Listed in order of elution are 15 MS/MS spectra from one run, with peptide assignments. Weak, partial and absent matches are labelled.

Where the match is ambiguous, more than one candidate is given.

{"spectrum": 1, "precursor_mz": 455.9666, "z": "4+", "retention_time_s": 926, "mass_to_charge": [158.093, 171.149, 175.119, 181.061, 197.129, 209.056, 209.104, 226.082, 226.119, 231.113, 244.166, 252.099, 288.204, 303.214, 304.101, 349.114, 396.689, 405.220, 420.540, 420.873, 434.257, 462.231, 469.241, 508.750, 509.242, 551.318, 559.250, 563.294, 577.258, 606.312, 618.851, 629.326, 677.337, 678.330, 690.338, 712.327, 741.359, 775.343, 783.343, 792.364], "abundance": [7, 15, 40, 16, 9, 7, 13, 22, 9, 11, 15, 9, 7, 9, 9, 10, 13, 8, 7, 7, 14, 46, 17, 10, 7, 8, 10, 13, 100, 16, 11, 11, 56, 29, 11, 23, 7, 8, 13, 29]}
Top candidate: ENADKTEQINDEMKR, 90%
Modifications: none; Formula: C72H121N23O30S; Mass error: +0.1 ppm
Matched peaks: {"y_1 +R": 175.119, "y_2 +K": 303.214, "y_3 +M": 434.257, "y_4 +E": 563.294, "y_5 +D": 678.330, "y_6 +N": 792.364, "y_6²⁺": 396.689, "y_1-NH3": 158.093, "y_6-NH3": 775.343, "y_8-NH3²⁺": 508.750, "b_2-H2O": 226.082}

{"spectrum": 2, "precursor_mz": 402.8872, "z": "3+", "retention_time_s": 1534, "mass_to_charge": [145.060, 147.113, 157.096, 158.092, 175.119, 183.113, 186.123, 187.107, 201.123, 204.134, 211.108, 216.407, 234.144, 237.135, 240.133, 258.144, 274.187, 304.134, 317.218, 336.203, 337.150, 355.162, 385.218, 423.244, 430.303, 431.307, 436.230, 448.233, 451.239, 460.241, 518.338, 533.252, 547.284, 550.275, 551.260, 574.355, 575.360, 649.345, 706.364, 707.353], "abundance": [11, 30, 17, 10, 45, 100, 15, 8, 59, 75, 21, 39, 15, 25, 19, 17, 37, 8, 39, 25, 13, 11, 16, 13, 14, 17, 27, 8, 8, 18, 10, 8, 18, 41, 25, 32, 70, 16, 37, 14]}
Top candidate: VHVPGGLSPESK, 90%
Modifications: none; Formula: C53H87N15O17; Mass error: -0.6 ppm
Matched peaks: {"y_1 +K": 147.113, "y_2 +S": 234.144, "y_4 +PE": 460.241, "y_9²⁺": 436.230, "b_2 +VH": 237.135, "b_3 +V": 336.203}

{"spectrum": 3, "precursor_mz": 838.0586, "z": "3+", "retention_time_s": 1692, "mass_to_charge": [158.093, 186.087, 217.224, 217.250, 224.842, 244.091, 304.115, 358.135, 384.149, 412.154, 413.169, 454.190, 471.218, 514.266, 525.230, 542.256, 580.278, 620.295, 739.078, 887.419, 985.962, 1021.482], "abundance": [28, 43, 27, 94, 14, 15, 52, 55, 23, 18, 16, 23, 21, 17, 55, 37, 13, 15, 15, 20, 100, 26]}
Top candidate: NAGDLAPAGGAASAPREEAADAESGTR, 60%
Matched peaks: {"y_6": 620.295, "y_21²⁺": 985.962, "y_22²⁺ +A": 1021.482, "b_2 +NA": 186.087, "b_4 +GD": 358.135, "b_5 +L": 471.218, "b_6 +A": 542.256, "b_5-NH3": 454.190, "b_6-NH3": 525.230, "a_2": 158.093, "int(AGD)": 244.091}

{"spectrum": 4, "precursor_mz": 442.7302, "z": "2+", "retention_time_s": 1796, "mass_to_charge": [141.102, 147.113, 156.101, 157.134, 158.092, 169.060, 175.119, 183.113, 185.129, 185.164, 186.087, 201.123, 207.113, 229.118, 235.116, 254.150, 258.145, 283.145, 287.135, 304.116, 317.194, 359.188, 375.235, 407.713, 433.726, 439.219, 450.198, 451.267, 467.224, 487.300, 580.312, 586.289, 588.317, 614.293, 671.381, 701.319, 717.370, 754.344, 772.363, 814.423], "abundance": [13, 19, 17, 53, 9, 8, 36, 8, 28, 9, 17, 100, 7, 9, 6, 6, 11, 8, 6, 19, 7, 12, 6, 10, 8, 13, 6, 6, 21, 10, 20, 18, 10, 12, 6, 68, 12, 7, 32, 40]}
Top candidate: QGIFYEK, 90%
Modifications: none; Formula: C42H61N9O12; Mass error: +2.1 ppm
Matched peaks: {"y_1 +K": 147.113, "y_3 +YE": 439.219, "y_4 +F": 586.289, "b_2 +QG": 186.087, "y_2-H2O": 258.145, "b_2-NH3": 169.060, "a_2": 158.092, "precursor-H2O²⁺": 433.726}

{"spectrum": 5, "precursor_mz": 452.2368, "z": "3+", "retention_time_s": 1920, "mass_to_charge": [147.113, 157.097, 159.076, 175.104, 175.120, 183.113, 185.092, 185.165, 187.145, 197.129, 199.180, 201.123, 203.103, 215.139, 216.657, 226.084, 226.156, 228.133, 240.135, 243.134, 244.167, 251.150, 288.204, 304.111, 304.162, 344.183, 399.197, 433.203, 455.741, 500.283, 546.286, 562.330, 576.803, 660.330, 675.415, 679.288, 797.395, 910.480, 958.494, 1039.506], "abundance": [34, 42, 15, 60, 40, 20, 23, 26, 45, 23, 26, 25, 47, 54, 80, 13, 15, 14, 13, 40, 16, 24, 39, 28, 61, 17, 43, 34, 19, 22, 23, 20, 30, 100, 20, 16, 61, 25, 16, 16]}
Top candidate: TTLEIHNIEER, 99%
Modifications: none; Formula: C57H95N17O21; Mass error: -0.2 ppm
Matched peaks: {"y_1 +R": 175.120, "y_2 +E": 304.162, "y_3 +E": 433.203, "y_4 +I": 546.286, "y_5 +N": 660.330, "y_6 +H": 797.395, "y_6²⁺": 399.197, "y_7 +I": 910.480, "y_7²⁺": 455.741, "y_8 +E": 1039.506, "y_9²⁺ +L": 576.803, "b_2 +TT": 203.103, "b_2-H2O": 185.092, "a_2": 175.104, "int(TL-CO)": 187.145, "int(TL-H2O)": 197.129, "int(TL)": 215.139, "int(NI)": 228.133, "int(LE)": 243.134, "int(IH)": 251.150, "int(TLE)": 344.183}

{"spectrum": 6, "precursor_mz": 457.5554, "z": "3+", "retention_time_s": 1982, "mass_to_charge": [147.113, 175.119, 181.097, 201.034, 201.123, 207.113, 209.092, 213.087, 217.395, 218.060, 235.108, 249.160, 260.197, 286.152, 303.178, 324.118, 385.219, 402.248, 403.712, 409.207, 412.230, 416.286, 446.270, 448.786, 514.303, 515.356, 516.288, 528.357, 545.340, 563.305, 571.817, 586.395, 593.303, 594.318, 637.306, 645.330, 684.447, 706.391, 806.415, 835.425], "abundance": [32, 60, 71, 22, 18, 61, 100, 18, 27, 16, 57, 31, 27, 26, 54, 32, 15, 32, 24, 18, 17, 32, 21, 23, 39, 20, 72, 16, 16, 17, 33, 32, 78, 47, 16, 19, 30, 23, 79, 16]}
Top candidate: GC(cam)SFLPDQYRK, 90%
Modifications: carbamidomethylation on C2; Formula: C60H91N17O18S; Mass error: -0.4 ppm
Matched peaks: {"y_1 +K": 147.113, "y_6": 806.415, "y_6²⁺": 403.712, "b_2 +GC(cam)": 218.060}

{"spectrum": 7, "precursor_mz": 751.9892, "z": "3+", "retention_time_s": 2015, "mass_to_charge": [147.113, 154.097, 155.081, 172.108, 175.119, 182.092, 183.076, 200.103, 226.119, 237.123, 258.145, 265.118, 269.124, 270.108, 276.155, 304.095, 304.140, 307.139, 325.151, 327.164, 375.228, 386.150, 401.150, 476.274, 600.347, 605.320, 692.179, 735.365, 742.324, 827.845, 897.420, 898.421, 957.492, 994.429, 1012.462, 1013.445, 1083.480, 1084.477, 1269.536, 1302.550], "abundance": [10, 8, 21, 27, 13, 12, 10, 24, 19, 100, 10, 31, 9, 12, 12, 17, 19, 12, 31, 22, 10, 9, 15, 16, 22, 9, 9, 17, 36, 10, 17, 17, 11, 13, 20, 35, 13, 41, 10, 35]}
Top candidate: WSPQTPC(cam)QPC(cam)DC(cam)HPAGSLR, 90%
Modifications: carbamidomethylation on C7, carbamidomethylation on C10 and carbamidomethylation on C12; Formula: C93H140N30O30S3; Mass error: -2.5 ppm
Matched peaks: {"y_1 +R": 175.119, "y_3 +SL": 375.228, "y_6 +PAG": 600.347, "y_8 +C(cam)H": 897.420, "y_9 +D": 1012.462, "y_11 +PC(cam)": 1269.536, "y_14²⁺ +PC(cam)Q": 827.845, "y_8 M+1": 898.421}

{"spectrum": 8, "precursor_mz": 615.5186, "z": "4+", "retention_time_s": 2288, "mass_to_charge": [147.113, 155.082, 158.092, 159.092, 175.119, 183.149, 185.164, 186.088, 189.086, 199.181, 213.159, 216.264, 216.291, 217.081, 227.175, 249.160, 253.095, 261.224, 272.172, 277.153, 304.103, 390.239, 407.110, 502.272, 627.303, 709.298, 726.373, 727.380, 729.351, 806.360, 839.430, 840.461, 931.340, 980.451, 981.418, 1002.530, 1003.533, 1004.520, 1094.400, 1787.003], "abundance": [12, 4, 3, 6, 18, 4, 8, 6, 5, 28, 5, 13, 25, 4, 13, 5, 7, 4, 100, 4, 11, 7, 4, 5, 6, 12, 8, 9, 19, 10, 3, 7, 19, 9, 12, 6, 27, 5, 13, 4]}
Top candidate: SENSHSSSDYINASPIMDHDPR, 90%
Modifications: none; Formula: C100H151N31O40S; Mass error: -0.1 ppm
Matched peaks: {"y_1 +R": 175.119, "y_2 +P": 272.172, "y_8": 980.451, "b_2 +SE": 217.081, "b_9": 931.340, "b_10 +Y": 1094.400, "y_1-NH3": 158.092, "a_2": 189.086, "int(PIMDHD)": 709.298}

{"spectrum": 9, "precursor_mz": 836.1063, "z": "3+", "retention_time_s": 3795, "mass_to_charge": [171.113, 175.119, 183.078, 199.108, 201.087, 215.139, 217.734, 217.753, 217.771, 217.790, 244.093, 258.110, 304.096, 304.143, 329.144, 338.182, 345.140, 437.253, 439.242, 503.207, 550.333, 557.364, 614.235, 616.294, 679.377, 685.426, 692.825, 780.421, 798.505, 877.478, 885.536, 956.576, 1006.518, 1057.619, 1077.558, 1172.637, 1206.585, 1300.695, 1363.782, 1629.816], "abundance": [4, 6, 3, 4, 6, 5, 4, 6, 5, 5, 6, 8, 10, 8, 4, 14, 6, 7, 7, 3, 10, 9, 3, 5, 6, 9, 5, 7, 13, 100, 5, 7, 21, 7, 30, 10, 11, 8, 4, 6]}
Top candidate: KITTLQLSATDQEAEPTELVYR, 99%
Modifications: none; Formula: C109H180N28O39; Mass error: +0.3 ppm
Matched peaks: {"y_1 +R": 175.119, "y_2 +Y": 338.182, "y_3 +V": 437.253, "y_4 +L": 550.333, "y_5 +E": 679.377, "y_6 +T": 780.421, "y_7 +P": 877.478, "y_7²⁺": 439.242, "y_8 +E": 1006.518, "y_9 +A": 1077.558, "y_10 +E": 1206.585, "b_5": 557.364, "b_6 +Q": 685.426, "b_7 +L": 798.505, "b_8 +S": 885.536, "b_9 +A": 956.576, "b_10 +T": 1057.619, "b_11 +D": 1172.637, "b_12 +Q": 1300.695, "b_15 +EAE": 1629.816, "int(PT-CO)": 171.113, "int(EA-H2O)": 183.078, "int(PT)": 199.108, "int(EA)": 201.087, "int(IT)": 215.139, "int(DQ)": 244.093, "int(QE)": 258.110, "int(QEA)": 329.144, "int(TDQ)": 345.140}

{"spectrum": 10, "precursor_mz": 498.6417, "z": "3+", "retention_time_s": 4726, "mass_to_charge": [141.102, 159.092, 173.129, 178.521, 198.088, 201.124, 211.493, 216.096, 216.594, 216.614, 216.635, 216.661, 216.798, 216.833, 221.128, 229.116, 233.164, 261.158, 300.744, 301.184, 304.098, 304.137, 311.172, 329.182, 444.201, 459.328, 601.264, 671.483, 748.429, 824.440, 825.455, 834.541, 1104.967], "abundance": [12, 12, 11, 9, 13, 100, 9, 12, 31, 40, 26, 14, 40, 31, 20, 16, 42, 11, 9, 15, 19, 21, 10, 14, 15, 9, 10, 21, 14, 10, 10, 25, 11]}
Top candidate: LFAGASLYLVALKK, 90%
Modifications: none; Formula: C73H120N16O17; Mass error: +1.0 ppm
Matched peaks: {"y_4": 459.328, "y_6 +LV": 671.483, "y_7 +Y": 834.541, "b_2 +LF": 261.158, "a_2": 233.164}

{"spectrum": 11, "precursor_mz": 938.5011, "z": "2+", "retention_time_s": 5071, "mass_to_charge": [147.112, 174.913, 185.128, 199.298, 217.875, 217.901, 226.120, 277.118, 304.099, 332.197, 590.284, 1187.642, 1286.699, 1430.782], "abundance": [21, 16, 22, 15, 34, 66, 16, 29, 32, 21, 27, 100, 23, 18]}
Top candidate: ALFEEVPELLTETEKK, 90%
Modifications: none; Formula: C85H138N18O29; Mass error: -0.0 ppm
Matched peaks: {"y_1 +K": 147.112, "y_10": 1187.642, "y_11 +V": 1286.699, "b_2 +AL": 185.128, "b_3 +F": 332.197, "b_5 +EE": 590.284, "int(FE)": 277.118}

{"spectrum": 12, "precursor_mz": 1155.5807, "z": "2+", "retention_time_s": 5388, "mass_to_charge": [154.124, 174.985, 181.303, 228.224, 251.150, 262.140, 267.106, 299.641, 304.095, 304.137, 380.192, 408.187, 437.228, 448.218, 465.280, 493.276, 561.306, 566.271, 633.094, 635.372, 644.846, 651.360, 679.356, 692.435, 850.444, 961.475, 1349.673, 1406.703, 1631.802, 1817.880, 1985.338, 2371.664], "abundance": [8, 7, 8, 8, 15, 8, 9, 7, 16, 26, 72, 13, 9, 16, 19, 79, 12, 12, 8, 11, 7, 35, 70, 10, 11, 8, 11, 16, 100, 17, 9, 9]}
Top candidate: IEHLWPQGPSTVDAAFLWDK, 90%
Modifications: none; Formula: C109H156N26O30; Mass error: -0.5 ppm
Matched peaks: {"y_2 +DK": 262.140, "y_3 +W": 448.218, "y_4 +L": 561.306, "y_7 +AAF": 850.444, "y_12": 1349.673, "y_13 +G": 1406.703, "y_15 +PQ": 1631.802, "y_16 +W": 1817.880, "b_3 +IEH": 380.192, "b_4 +L": 493.276, "b_5 +W": 679.356, "a_4": 465.280, "a_5": 651.360, "int(HL)": 251.150, "int(HLW)": 437.228, "int(EHLW)": 566.271}

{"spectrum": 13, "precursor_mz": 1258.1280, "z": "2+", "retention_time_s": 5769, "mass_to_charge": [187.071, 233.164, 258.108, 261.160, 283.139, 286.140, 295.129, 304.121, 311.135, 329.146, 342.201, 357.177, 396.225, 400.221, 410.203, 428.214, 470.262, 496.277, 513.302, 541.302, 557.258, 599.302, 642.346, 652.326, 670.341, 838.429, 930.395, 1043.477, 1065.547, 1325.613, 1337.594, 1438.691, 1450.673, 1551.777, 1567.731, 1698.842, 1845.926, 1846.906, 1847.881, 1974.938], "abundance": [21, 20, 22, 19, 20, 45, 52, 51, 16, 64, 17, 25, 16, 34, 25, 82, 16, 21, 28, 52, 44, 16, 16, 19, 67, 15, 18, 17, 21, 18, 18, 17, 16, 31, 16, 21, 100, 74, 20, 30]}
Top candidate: AAGEVIEPANLLAEEKDEDLLFE, 90%
Modifications: none; Formula: C111H175N25O41; Mass error: +1.5 ppm
Matched peaks: {"y_2 +FE": 295.129, "y_11": 1337.594, "y_12 +L": 1450.673, "y_16": 1845.926, "y_17 +E": 1974.938, "b_4": 329.146, "b_5 +V": 428.214, "b_6 +I": 541.302, "b_7 +E": 670.341, "b_9 +PA": 838.429, "b_11 +NL": 1065.547, "b_4-H2O": 311.135, "b_5-H2O": 410.203, "b_7-H2O": 652.326, "a_5": 400.221, "a_6": 513.302, "a_7": 642.346, "int(GE)": 187.071, "int(LF-CO)": 233.164, "int(AGE)": 258.108, "int(LF)": 261.160, "int(PAN)": 283.139, "int(GEV)": 286.140, "int(EVI)": 342.201, "int(AGEV)": 357.177, "int(PANL)": 396.225}

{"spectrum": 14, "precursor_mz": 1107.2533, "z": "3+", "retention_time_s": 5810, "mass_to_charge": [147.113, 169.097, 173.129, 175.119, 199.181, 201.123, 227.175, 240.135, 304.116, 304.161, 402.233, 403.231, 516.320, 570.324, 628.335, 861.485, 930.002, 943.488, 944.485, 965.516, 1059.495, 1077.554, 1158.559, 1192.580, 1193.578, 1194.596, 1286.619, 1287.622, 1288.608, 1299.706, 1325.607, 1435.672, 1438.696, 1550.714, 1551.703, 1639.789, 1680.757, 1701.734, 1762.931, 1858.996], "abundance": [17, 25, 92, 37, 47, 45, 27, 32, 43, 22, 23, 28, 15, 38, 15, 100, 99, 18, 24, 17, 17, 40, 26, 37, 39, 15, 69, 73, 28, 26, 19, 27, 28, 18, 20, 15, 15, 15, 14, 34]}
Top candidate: LLSSGSDLTLQFQAPPGPPNPGLGQGFVLHFK, 60%
Matched peaks: {"y_1 +K": 147.113, "y_12": 1299.706, "y_18": 1858.996, "y_18²⁺": 930.002, "y_19²⁺ +A": 965.516, "b_2 +LL": 227.175, "a_2": 199.181}

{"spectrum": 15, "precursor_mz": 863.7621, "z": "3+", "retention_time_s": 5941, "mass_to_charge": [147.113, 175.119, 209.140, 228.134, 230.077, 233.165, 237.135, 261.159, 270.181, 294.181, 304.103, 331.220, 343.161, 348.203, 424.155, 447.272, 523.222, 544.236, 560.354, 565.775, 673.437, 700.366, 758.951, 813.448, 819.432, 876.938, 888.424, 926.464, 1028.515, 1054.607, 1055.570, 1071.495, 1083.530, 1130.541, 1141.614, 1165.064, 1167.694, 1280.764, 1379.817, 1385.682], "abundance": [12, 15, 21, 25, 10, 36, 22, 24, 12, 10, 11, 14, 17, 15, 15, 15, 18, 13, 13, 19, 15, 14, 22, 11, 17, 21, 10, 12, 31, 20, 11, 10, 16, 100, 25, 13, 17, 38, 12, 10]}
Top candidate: FLYGEQVDGTAFVIFGVQDGDRR, 90%
Modifications: none; Formula: C117H173N31O36; Mass error: -0.6 ppm
Matched peaks: {"y_1 +R": 175.119, "y_2 +R": 331.220, "y_16²⁺": 876.938, "y_17²⁺ +V": 926.464, "y_20²⁺ +GEQ": 1083.530, "y_21²⁺ +Y": 1165.064, "b_2 +FL": 261.159, "a_2": 233.165, "int(QVD)": 343.161}

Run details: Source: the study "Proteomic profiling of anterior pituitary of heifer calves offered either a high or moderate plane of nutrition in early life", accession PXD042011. In terms of species, the sample is from Bos taurus. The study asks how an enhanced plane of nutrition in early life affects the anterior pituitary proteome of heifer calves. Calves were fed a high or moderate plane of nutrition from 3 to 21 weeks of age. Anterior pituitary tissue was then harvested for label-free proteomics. Recorded for this sample: material: anterior pituitary; time: 21 weeks of age. Digestion enzyme: trypsin. The measurements used Q Exactive HF as the mass spectrometer and HCD for fragmentation.